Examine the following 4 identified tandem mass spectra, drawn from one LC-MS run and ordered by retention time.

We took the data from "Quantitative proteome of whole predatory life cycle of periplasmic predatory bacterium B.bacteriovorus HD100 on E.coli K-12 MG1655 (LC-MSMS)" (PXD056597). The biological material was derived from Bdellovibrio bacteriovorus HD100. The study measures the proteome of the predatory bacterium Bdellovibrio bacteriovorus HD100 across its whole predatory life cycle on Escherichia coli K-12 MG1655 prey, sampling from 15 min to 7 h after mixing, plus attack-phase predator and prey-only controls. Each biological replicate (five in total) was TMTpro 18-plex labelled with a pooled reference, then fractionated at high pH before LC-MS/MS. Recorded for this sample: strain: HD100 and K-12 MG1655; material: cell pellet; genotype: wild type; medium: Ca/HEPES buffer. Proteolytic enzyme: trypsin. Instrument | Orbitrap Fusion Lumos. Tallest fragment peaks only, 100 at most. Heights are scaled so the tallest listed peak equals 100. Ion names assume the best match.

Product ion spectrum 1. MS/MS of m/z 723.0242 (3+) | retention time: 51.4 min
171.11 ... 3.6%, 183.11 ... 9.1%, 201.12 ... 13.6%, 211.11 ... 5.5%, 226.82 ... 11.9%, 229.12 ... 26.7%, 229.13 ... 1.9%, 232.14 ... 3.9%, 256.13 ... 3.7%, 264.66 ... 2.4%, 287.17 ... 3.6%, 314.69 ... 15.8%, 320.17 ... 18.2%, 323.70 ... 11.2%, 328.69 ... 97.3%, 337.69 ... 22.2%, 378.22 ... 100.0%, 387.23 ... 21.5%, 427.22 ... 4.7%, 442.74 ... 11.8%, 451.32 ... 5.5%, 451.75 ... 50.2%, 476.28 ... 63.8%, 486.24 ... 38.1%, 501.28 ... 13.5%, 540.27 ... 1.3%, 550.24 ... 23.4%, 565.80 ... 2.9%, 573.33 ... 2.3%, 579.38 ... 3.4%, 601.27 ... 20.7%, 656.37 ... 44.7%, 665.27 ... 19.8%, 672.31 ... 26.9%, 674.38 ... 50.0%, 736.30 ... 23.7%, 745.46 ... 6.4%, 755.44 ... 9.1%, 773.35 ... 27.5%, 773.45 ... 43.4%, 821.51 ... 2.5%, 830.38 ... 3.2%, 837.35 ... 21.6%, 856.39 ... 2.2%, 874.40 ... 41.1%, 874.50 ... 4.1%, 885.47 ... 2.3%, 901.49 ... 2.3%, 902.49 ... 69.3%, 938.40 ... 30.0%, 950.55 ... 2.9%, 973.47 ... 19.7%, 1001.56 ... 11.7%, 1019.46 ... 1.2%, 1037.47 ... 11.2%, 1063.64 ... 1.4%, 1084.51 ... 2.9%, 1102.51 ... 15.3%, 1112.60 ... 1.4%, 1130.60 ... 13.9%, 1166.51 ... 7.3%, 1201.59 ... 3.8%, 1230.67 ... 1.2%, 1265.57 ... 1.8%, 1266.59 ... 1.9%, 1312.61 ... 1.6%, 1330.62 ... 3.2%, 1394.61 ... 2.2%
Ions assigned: y2 +GR at 232.14, y5 +GNM[+15.9949] at 550.24, y6 +D at 665.27, y7 +A at 736.30, y8 +T at 837.35, y9 +T at 938.40, y10 +V at 1037.47, y11 +E at 1166.51, y12 +V at 1265.57, b2 +[+304.2071]-GN at 476.28, b3 +P at 573.33, b4 +T at 674.38, b5 +V at 773.45, b6 +E at 902.49, b7 +V at 1001.56, b8 +E at 1130.60, y5-CH4SO at 486.24, y6-CH4SO at 601.27, y7-CH4SO at 672.31, y8-CH4SO at 773.35, y9-CH4SO at 874.40, y10-CH4SO at 973.47, y10-H2O at 1019.46, y11-CH4SO at 1102.51, y13-CH4SO at 1330.62, b4-H2O at 656.37, b5-H2O at 755.44, b6-NH3 at 885.47, b8-H2O at 1112.60, a5 at 745.46, a6 at 874.50, int. PTVE at 427.22
Best candidate: [+304.2071]-GNPTVEVEVTTADGNM[+15.9949]GR [near certain, 99%]
Mass error: -1.8 ppm; Backbone bonds with an ion: 13 of 17; Protein's organism: Bdellovibrio bacteriovorus; Precursor neutral mass: 2166.051 Da

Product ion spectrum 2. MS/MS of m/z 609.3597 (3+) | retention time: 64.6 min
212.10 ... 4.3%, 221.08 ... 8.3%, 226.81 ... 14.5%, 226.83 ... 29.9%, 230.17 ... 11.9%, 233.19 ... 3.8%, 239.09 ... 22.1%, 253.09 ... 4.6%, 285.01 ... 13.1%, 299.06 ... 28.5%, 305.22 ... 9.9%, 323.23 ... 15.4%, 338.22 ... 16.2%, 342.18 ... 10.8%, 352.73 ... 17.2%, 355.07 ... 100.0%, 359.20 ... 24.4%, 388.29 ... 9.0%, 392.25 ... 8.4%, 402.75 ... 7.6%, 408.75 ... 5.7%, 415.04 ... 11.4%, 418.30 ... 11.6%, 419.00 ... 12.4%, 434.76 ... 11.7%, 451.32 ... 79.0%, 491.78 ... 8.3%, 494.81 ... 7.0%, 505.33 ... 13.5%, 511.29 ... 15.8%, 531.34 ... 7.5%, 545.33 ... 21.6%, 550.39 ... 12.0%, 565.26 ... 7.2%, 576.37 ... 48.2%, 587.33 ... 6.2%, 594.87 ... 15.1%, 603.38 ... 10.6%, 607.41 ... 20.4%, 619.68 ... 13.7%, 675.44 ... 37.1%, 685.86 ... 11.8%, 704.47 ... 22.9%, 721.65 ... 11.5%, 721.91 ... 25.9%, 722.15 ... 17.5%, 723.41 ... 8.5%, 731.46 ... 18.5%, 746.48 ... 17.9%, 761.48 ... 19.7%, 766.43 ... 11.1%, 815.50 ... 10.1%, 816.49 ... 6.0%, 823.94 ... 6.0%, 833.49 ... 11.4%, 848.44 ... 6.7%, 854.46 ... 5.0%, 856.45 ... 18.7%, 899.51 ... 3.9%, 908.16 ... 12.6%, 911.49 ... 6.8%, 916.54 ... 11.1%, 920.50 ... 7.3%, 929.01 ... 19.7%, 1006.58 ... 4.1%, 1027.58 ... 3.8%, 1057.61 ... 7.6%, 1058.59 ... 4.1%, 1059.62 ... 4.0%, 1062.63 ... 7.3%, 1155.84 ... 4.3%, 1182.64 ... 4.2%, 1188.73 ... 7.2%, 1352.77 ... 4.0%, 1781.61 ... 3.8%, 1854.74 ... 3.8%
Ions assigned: y1 +K[+304.2071] at 451.32, y2 +V at 550.39, y3 +G at 607.41, y4 +P at 704.47, y4²⁺ at 352.73, y5 +G at 761.48, b1 +[+304.2071]-S at 392.25, b2 +I at 505.33, b3 +A at 576.37, b4 +V at 675.44, b5 +A at 746.48, b6-H2O at 815.50, b7-H2O at 916.54, int. GPG at 212.10, tag ion at 305.22
Best candidate: [+304.2071]-SIAVASTMGPGVK[+304.2071] [near certain, 99%]
Mass error: -3.1 ppm; Backbone bonds with an ion: 10 of 12; Protein's organism: Bdellovibrio bacteriovorus; Precursor neutral mass: 1825.057 Da

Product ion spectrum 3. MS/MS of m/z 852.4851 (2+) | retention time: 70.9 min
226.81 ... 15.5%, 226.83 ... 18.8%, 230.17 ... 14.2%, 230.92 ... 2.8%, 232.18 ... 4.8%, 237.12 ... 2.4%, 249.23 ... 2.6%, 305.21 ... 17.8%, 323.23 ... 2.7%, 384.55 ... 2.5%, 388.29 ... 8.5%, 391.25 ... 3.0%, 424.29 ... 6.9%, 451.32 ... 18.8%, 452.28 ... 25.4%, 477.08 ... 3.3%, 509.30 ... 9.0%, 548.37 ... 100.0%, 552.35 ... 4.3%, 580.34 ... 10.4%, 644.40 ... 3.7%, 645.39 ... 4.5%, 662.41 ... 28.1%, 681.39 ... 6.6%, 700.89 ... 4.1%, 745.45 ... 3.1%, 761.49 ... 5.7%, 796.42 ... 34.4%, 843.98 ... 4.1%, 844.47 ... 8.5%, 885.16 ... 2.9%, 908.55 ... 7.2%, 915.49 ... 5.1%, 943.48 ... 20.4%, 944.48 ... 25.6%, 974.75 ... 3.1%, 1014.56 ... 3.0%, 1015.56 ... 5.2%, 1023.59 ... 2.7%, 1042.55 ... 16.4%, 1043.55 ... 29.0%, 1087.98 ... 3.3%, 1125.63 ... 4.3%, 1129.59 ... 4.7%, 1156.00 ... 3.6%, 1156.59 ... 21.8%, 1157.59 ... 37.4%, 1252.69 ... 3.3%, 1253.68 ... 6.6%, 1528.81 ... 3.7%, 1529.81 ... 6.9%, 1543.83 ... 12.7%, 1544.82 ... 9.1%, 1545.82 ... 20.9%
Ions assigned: y1 +K[+304.2071] at 451.32, y2 +P at 548.37, y3 +N at 662.41, y4 +V at 761.49, y5 +F at 908.55, y6 +D at 1023.59, y9 +GAT at 1252.69, b1 +[+304.2071]-F at 452.28, b2 +G at 509.30, b3 +A at 580.34, b4 +T at 681.39, b5 +D at 796.42, b6 +F at 943.48, b7 +V at 1042.55, b8 +N at 1156.59, y3-H2O at 644.40, y3-NH3 at 645.39, a1 at 424.29, a3 at 552.35, a6 at 915.49, a7 at 1014.56, parent-NH3²⁺ at 843.98, tag ion at 305.21
Best candidate: [+304.2071]-FGATDFVNPK[+304.2071] [near certain, 99%]
Mass error: +1.0 ppm; Backbone bonds with an ion: 9 of 9; Protein's organism: Bdellovibrio bacteriovorus; Precursor neutral mass: 1702.956 Da

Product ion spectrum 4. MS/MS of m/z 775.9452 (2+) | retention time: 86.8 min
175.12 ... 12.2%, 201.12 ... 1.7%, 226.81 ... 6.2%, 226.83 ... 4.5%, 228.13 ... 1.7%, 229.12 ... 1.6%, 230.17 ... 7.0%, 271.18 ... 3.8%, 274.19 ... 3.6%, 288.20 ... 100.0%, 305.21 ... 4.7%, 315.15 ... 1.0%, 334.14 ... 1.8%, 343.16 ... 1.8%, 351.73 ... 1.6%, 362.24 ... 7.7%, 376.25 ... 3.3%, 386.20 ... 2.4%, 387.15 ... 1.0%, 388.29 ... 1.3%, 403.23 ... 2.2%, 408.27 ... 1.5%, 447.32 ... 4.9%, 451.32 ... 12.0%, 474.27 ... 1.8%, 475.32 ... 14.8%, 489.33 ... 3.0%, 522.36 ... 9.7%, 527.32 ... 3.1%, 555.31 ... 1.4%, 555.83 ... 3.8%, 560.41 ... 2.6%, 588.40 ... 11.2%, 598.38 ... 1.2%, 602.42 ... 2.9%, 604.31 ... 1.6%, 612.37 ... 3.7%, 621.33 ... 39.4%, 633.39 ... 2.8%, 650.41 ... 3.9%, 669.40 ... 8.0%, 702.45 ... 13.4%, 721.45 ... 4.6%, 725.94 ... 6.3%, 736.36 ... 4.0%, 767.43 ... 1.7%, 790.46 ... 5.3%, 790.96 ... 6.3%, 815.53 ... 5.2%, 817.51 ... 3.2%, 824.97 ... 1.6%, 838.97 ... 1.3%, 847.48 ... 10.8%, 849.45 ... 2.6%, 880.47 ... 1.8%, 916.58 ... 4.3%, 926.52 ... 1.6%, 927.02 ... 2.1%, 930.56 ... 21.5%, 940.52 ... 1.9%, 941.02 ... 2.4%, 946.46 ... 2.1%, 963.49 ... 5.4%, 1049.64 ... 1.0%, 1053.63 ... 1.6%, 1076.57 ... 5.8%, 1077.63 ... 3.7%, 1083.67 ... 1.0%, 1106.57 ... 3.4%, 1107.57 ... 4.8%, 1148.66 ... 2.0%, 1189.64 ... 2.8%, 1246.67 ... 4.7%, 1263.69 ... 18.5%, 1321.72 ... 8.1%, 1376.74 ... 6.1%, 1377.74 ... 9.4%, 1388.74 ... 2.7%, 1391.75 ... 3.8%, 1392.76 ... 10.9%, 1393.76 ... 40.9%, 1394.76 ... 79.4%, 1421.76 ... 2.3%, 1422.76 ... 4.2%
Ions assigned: y1 +R at 175.12, y2 +I at 288.20, y3 +D at 403.23, y4 +A at 474.27, y5 +F at 621.33, y6 +D at 736.36, y7 +L at 849.45, y8 +N at 963.49, y9 +I at 1076.57, y10 +L at 1189.64, b1 +[+304.2071]-G at 362.24, b2 +L at 475.32, b3 +I at 588.40, b4 +N at 702.45, b5 +L at 815.53, b6 +D at 930.56, b7 +F at 1077.63, b8 +A at 1148.66, b9 +D at 1263.69, y2-NH3 at 271.18, y3-NH3 at 386.20, y5-NH3 at 604.31, y8-NH3 at 946.46, a2 at 447.32, a3 at 560.41, a7 at 1049.64, parent-NH3²⁺ at 767.43, int. LD-CO at 201.12, int. IN at 228.13, int. LD at 229.12, int. DFA at 334.14, int. NLD at 343.16, tag ion at 305.21
Best candidate: [+304.2071]-GLINLDFADIR [near certain, 99%]
Mass error: -2.0 ppm; Backbone bonds with an ion: 10 of 10; Protein's organism: Bdellovibrio bacteriovorus; Precursor neutral mass: 1549.876 Da